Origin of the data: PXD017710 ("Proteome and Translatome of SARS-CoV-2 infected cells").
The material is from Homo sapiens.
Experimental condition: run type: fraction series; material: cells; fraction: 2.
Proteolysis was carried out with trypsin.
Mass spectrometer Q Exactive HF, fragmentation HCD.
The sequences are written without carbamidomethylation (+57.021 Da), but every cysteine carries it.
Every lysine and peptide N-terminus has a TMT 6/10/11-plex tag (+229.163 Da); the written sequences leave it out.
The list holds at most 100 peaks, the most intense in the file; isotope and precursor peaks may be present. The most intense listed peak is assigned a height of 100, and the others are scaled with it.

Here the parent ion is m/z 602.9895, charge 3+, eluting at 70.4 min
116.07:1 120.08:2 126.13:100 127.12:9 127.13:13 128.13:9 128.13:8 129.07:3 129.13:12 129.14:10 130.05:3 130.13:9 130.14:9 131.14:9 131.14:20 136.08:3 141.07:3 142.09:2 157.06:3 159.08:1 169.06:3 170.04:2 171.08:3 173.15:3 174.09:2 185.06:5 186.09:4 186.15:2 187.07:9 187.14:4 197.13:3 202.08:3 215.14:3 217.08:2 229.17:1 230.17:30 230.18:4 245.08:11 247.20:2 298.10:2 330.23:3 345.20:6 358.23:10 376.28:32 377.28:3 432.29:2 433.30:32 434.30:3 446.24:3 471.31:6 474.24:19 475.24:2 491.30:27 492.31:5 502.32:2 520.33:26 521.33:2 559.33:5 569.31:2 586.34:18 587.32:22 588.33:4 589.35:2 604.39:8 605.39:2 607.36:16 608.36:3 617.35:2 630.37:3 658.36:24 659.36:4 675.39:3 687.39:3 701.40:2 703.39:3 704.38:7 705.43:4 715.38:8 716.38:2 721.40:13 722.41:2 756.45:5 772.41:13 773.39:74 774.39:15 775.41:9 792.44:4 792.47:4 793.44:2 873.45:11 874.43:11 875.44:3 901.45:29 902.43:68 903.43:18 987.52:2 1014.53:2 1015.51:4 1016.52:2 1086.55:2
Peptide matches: {"DELADEIANSSGK": "almost certain"}
PTMs: only the fixed ones | Molecular formula: C70[13C]8H129N17[15N]2O29 | Precursor error: +3.0 ppm | Share of listed intensity explained: 77% | Cleavages seen: 12 of 12 | Order not shown by the fragments: none
Peak identities:
  126.13 reporter
  127.12 reporter
  127.13 reporter
  128.13 reporter
  128.13 reporter
  129.13 reporter
  129.14 reporter
  130.13 reporter
  130.14 reporter
  131.14 reporter
  131.14 reporter
  159.08 internal-AD-28
  174.09 internal-NS-28
  186.09 internal-AN
  187.07 internal-AD
  202.08 internal-NS
  217.08 internal-DE-28
  230.17 whole tag
  245.08 internal-DE
  345.20 b1
  376.28 y1
  377.28 y1 M+1
  433.30 y2
  434.30 y2 M+1
  446.24 a2
  474.24 b2
  475.24 b2 M+1
  502.32 y3-18
  520.33 y3
  521.33 y3 M+1
  559.33 a3
  569.31 b3-18
  587.32 b3
  588.33 b3 M+1
  589.35 y4-18
  607.36 y4
  608.36 y4 M+1
  630.37 a4
  658.36 b4
  659.36 b4 M+1
  703.39 y5-18
  704.38 y5-17
  721.40 y5
  722.41 y5 M+1
  773.39 b5
  774.39 b5 M+1
  775.41 y6-17
  792.44 y6
  793.44 y6 M+1
  874.43 a6
  875.44 a6 M+1
  902.43 b6
  903.43 b6 M+1
  987.52 a7
  1015.51 b7
  1016.52 b7 M+1
  1086.55 b8
Probably mixed in: QLDEGEISTIDK (3+, m/z 602.67): b2 471.31, y2 491.30, b3 586.34, y3 604.39, y4 705.43, b4 715.38, b5 772.41, y5 792.47, b6 901.45, b7 1014.53